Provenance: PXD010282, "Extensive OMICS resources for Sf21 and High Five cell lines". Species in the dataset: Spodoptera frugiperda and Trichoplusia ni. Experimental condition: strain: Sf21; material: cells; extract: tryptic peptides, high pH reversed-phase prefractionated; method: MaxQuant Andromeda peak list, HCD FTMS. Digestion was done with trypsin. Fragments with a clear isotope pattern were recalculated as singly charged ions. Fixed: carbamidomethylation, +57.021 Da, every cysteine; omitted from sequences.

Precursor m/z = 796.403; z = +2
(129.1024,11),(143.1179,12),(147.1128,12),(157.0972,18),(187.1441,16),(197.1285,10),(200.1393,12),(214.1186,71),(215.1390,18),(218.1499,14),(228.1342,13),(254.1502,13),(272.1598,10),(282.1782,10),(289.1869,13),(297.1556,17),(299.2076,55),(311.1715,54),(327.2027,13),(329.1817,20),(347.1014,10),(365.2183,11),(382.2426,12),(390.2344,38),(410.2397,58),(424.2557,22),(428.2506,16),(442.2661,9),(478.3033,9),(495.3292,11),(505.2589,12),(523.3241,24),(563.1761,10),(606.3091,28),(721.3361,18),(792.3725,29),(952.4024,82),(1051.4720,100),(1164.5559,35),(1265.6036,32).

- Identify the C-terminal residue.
  Lysine (K)

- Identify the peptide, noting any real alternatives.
  * VGGLTIVCADTDTAAK - 99%

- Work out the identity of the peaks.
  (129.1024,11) [a2],(143.1179,12) [none],(147.1128,12) [y1],(157.0972,18) [b2],(187.1441,16) [int. LT-CO],(197.1285,10) [int. LT-H2O],(200.1393,12) [y2-H2O],(214.1186,71) [b3],(215.1390,18) [int. LT],(218.1499,14) [y2],(228.1342,13) [int. GGL],(254.1502,13) [none],(272.1598,10) [y3-NH3],(282.1782,10) [none],(289.1869,13) [y3],(297.1556,17) [none],(299.2076,55) [a4],(311.1715,54) [none],(327.2027,13) [b4],(329.1817,20) [int. GGLT],(347.1014,10) [int. CAD],(365.2183,11) [none],(382.2426,12) [none],(390.2344,38) [y4],(410.2397,58) [b5-H2O],(424.2557,22) [none],(428.2506,16) [b5],(442.2661,9) [none],(478.3033,9) [none],(495.3292,11) [none],(505.2589,12) [y5],(523.3241,24) [b6-H2O],(563.1761,10) [none],(606.3091,28) [y6],(721.3361,18) [y7],(792.3725,29) [y8],(952.4024,82) [y9],(1051.4720,100) [y10],(1164.5559,35) [y11],(1265.6036,32) [y12].

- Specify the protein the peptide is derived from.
  Aspartate aminotransferase (LOC118273610, A0A9R0EP19, Spodoptera frugiperda), residues 287 to 302.

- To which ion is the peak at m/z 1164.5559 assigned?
  mz=1164.5559; ion=y11; description=the last 11 residues (IVCADTDTAAK), charge 1+

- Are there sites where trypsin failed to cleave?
  It has none.